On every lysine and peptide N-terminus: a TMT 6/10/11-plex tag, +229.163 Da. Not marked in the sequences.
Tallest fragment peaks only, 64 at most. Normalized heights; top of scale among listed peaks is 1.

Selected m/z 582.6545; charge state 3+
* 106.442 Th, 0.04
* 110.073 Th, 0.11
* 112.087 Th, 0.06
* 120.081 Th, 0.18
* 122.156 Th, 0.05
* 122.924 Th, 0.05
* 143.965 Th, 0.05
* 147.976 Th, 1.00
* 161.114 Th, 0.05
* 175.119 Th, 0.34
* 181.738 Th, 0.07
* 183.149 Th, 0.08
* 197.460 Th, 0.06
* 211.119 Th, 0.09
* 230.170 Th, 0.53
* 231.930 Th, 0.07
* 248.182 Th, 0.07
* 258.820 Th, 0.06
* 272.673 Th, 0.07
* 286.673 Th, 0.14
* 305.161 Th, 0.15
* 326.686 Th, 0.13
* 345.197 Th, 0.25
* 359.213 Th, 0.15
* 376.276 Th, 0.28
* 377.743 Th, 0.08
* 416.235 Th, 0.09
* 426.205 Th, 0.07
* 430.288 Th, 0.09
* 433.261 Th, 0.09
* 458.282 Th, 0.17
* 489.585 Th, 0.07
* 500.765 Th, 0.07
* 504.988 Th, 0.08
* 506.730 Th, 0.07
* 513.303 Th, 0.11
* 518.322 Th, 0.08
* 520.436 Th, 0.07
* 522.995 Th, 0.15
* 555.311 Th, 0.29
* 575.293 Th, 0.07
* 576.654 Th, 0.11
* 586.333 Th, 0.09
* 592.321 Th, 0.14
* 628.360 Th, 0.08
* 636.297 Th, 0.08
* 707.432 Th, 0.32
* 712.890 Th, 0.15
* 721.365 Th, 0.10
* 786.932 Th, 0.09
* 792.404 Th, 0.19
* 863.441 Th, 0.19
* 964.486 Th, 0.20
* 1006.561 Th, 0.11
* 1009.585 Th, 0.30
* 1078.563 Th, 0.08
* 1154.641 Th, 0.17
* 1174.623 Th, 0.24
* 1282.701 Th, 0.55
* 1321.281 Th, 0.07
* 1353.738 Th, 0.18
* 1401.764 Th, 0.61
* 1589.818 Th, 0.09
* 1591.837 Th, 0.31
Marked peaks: {"immonium R-NH3": 112.087, "immonium F": 120.081, "y1": 175.119, "intact tag": 230.170, "b3++": 286.673, "y2-NH3": 305.161, "b4-NH3++": 326.686, "b1": 345.197, "b2": 416.235, "b6-H2O++": 433.261, "b8++": 513.303, "b3-NH3": 555.311, "y5-NH3": 575.293, "p-H2O+++": 576.654, "y5": 592.321, "b12++": 712.890, "y6": 721.365, "y7": 792.404, "y8": 863.441, "y9": 964.486, "b9": 1154.641, "y11": 1174.623, "b10": 1282.701, "b11": 1353.738, "y13": 1401.764}
Candidate sequences:
* DARPLTAAEQAAFR (99%)
Elemental formula: C73[13C]4H125N22[15N]O23 | Error: -0.4 ppm | Share of listed intensity explained: 52% | Backbone bonds with an ion: 12 of 13 | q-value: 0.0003 | Residues whose order the peaks leave open: P4-L5

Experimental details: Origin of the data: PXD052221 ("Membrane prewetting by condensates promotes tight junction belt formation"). The sample analysed here came from Canis lupus familiaris. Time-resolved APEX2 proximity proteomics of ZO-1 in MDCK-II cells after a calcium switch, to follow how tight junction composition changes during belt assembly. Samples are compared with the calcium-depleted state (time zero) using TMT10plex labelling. The sample: strain: MDCK-II. Digestion: trypsin. What were the spectra measured on? Orbitrap Fusion Lumos.